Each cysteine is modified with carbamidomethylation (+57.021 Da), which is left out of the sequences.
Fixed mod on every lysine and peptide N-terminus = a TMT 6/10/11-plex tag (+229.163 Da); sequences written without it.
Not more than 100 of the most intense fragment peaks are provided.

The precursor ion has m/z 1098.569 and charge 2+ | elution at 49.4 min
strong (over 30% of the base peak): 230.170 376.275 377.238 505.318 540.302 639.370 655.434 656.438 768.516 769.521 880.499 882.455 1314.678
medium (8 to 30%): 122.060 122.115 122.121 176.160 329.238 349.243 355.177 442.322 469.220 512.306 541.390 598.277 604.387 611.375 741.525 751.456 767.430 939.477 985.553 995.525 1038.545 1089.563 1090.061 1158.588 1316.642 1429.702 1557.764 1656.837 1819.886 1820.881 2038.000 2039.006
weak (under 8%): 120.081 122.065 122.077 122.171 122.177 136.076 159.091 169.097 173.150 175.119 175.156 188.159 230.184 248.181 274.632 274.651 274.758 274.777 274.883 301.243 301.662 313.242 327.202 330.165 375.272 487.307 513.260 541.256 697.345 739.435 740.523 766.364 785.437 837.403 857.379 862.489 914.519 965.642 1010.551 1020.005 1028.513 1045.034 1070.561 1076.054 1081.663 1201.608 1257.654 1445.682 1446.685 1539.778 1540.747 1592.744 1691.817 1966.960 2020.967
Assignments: {"376.275": "y1 +K", "505.318": "y2 +E", "604.387": "y3 +V", "751.456": "y4 +F", "880.499": "y5 +E", "995.525": "y6 +D", "1158.588": "y7 +Y", "1257.654": "y8 +V", "1314.678": "y9 +G", "1429.702": "y10 +D", "1557.764": "y11 +Q", "1656.837": "y12 +V", "1819.886": "y13 +Y", "377.238": "b1 +F", "540.302": "b2 +Y", "639.370": "b3 +V", "767.430": "b4 +Q", "882.455": "b5 +D", "939.477": "b6 +G", "1038.545": "b7 +V", "1201.608": "b8 +Y", "1316.642": "b9 +D", "1445.682": "b10 +E", "1592.744": "b11 +F", "1691.817": "b12 +V", "487.307": "y2-H2O", "862.489": "y5-H2O", "1540.747": "y11-NH3", "349.243": "a1", "512.306": "a2", "611.375": "a3", "739.435": "a4", "1010.551": "a7", "1089.563": "p-H2O++", "1090.061": "p-NH3++", "120.081": "imm F", "136.076": "imm Y", "230.170": "whole tag", "1446.685": "b10 isotope", "1820.881": "y13 isotope"}
Peptide: FYVQDGVYDEFVEK
Confidence: 99%
Monoisotopic mass: 2195.1192 Da; Share of listed intensity explained: 64%; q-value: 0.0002; Precursor neutral mass: 2195.123 Da

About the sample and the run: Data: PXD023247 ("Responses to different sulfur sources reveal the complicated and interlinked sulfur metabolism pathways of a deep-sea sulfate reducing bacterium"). Species: Oceanidesulfovibrio marinus. Sample details: run type: fraction series; strain: CS1; material: cells. The enzyme used for digestion was trypsin. For these measurements the instrument was Q Exactive Plus and fragmentation was done by HCD.